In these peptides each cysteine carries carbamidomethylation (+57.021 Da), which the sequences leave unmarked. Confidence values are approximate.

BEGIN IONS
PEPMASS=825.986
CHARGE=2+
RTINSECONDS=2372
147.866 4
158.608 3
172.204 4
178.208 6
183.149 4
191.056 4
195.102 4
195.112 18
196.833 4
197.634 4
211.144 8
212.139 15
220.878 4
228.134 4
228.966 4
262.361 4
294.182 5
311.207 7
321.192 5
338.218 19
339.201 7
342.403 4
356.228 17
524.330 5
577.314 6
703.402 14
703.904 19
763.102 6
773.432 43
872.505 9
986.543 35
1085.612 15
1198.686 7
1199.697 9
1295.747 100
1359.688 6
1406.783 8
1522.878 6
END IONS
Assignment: KVQPLVNVPVSLAMR
How sure: 0.99
Next best: none found
PTMs: none
Share of listed intensity explained: 73%
Protein match: Ferrochelatase (hemH, A5FLE0)
Protein positions: 82-96
Protein's organism: Flavobacterium johnsoniae
Observed mass: 1649.957 Da
Matched peaks: {"211.144": "b2-NH3", "228.134": "int VQ", "338.218": "b3-H2O", "339.201": "b3-NH3", "356.228": "b3", "577.314": "y5", "703.402": "y13-H2O²⁺", "703.904": "y13-H2O²⁺+i", "773.432": "y7", "872.505": "y8", "986.543": "y9", "1085.612": "y10", "1198.686": "y11", "1199.697": "y11+i", "1295.747": "y12", "1406.783": "y13-NH3", "1522.878": "y14"}

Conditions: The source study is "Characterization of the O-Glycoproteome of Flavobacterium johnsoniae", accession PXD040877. Organism: Flavobacterium johnsoniae UW101. Recorded for this sample: strain: UW101; extract: SDS-PAGE gel bands, trypsin digest. Digestion of the proteins employed trypsin. Instrument used: Orbitrap Fusion Lumos.